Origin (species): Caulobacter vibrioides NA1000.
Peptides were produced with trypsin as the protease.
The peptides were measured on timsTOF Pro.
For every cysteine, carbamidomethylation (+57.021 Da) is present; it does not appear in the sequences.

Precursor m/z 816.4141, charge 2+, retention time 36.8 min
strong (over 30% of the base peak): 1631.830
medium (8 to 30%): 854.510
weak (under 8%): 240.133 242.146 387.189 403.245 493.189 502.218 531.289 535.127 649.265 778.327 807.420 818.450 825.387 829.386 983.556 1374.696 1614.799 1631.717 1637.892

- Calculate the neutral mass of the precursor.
  That works out to 1630.814 Da: (m/z − 1.00728) × 2.

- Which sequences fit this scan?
  1. KEEDFEPLIEINR: 0.99

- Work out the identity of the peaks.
  240.133: b2-H2O; 387.189: b3; 502.218: b4; 531.289: y4; 778.327: b6; 807.420: parent-H2O++; 854.510: y7; 983.556: y8; 1374.696: y11; 1631.830: parent

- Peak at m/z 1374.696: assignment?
  Peak at m/z 1374.696, assigned y11: the last 11 residues (EDFEPLIEINR), charge 1+.

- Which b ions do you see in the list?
  b3, b4 and b6.